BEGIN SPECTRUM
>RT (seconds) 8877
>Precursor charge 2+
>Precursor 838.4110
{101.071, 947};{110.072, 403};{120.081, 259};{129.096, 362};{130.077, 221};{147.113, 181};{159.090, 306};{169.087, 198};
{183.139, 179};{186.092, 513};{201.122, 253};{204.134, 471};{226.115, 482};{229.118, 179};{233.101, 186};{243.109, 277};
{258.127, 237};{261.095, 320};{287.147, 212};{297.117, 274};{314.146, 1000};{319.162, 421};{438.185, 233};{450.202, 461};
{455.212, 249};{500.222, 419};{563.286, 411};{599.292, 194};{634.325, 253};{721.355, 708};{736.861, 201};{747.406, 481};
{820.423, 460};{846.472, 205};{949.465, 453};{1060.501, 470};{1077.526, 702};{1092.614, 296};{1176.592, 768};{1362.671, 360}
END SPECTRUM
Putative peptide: ANQWVQEVSALMDGK, 99%
Mass error: +2.3 ppm | Backbone bonds with an ion: 12 of 14 | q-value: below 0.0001 | From protein: Alanine--tRNA ligase (AARS1, A0A8V0ZSD4) | Order not fixed by the main ion series: A1-Q3
Annotation:
imm(Q) 101.071
y1 147.113
imm(W) 159.090
internal-EV-CO 201.122
y2 204.134
internal-EV 229.118
internal-NQ 243.109
b3-NH3 297.117
b3 314.146
y3 319.162
y4 450.202
b4 500.222
y5 563.286
b5 599.292
y6 634.325
y7 721.355
y13-H2O²⁺ 736.861
y8 820.423
y9 949.465
y10-NH3 1060.501
y10 1077.526
y11 1176.592
y12 1362.671

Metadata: Species sampled: Gallus gallus. The sample: strain: specific-pathogen-free White Leghorn; material: spleen; time: 4 days post-infection. Digestion: trypsin. Mass spectrometer used: Q Exactive.